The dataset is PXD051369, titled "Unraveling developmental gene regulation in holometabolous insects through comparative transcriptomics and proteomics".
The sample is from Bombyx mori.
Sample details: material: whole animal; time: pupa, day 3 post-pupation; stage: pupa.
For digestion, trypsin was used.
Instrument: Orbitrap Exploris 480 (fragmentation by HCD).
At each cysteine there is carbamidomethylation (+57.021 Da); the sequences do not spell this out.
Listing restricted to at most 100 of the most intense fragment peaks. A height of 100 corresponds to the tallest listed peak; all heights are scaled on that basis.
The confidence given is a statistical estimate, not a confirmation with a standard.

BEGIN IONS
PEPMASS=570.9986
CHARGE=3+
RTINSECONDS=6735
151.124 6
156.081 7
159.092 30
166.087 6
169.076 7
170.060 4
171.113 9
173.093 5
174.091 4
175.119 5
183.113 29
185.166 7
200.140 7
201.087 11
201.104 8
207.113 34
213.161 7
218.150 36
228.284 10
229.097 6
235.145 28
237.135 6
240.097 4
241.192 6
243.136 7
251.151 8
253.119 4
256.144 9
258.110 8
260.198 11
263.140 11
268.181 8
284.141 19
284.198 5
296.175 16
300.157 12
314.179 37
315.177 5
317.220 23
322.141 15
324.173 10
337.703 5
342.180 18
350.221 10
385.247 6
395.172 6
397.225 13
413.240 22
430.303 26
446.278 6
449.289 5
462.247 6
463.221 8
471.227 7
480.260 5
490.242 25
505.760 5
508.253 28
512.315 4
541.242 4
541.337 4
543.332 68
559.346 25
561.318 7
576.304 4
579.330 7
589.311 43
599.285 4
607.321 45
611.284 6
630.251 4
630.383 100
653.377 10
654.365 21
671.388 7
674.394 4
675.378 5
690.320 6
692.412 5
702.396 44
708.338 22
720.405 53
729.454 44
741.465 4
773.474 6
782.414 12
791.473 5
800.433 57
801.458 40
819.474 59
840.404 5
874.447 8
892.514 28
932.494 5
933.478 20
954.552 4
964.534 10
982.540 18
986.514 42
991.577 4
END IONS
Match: EQIHVLVYVAELVAK (0.99)
Calculated monoisotopic mass: 1709.9716 Da; Error: +1.4 ppm; Protein match: Perilipin (692833, Q2F665); Location: 211-225; Protein's organism: Bombyx mori; Residues the ladder does not order: I3-H4, A14-K15
Peaks accounted for:
int. VA: 171.113
int. AE-CO: 173.093
int. VL-CO: 185.166
y2-H2O: 200.140
int. AE: 201.087
int. VL: 213.161
y2: 218.150
int. VY-CO: 235.145
int. HV: 237.135
b2-H2O: 240.097
int. EL: 243.136
int. IH: 251.151
b2: 258.110
int. VY: 263.140
int. LVA: 284.198
int. VAE: 300.157
y3: 317.220
int. IHV: 350.221
int. VAEL: 413.240
y4: 430.303
int. HVLV: 449.289
int. YVAE: 463.221
a4: 480.260
b4-H2O: 490.242
b4: 508.253
y5-H2O: 541.337
y5: 559.346
a5: 579.330
b5-H2O: 589.311
b5: 607.321
y6: 630.383
a6: 692.412
b6-H2O: 702.396
b6: 720.405
y7: 729.454
y14++: 791.473
b7-H2O: 801.458
b7: 819.474
y8: 892.514
b8-H2O: 964.534
b8: 982.540
y9: 991.577